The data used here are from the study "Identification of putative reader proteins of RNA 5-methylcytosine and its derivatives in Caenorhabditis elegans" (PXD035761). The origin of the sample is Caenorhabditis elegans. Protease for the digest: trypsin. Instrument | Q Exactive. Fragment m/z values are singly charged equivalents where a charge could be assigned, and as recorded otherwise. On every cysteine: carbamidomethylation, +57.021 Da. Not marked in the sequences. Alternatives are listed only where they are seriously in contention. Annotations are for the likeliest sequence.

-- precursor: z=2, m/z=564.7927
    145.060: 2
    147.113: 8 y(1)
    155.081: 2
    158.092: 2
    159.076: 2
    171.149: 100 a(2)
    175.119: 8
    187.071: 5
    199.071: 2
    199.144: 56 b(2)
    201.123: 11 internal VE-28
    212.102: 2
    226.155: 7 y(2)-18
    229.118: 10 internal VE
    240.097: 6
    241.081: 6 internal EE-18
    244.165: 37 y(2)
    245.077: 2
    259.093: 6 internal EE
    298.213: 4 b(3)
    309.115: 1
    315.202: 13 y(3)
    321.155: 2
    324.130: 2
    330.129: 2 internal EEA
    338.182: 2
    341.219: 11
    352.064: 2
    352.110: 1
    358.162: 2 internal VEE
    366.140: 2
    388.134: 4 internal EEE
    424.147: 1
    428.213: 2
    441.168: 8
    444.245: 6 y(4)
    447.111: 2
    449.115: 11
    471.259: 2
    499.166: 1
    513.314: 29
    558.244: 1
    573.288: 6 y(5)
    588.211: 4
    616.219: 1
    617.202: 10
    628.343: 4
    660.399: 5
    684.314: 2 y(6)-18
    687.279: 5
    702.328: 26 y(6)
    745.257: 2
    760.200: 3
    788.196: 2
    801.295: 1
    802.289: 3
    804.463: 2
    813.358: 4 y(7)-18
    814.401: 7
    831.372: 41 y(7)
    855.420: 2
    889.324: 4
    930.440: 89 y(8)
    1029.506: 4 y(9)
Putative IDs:
* VVVEEEEAPK (confidence 99%)
Mods: none
Theoretical neutral mass: 1127.5710 Da
Error: -0.2 ppm
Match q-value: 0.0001
Taxon: Caenorhabditis elegans
Neutral mass: 1127.571 Da